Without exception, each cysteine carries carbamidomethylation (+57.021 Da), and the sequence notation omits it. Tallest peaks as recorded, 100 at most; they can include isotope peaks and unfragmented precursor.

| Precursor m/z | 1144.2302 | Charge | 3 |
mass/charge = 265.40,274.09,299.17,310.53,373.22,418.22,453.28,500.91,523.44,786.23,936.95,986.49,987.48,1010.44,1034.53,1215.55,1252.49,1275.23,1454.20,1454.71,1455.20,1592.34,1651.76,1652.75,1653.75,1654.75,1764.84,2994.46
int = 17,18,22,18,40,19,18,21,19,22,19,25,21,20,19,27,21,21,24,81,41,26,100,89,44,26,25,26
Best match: GQLPQPYDSGPLATQIIPAHMNDQNLEEPTR, probability 60% or other, probability 40%
Matched peaks:
299.17	b3
373.22	y3
986.49	y8
987.48	y8 13C
1034.53	b20-NH3²⁺
1215.55	y10
1454.20	y26²⁺
1651.76	y14
1652.75	y14 13C
1653.75	y14 13C2
1654.75	y14 13C3
1764.84	y15

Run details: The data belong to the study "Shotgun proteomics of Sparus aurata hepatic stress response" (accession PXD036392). The sample analysed here came from Sparus aurata. Sample conditions: material: liver; trial: net handling; time: 45 days. Proteins were proteolysed with trypsin. Instrument for these spectra: Q Exactive.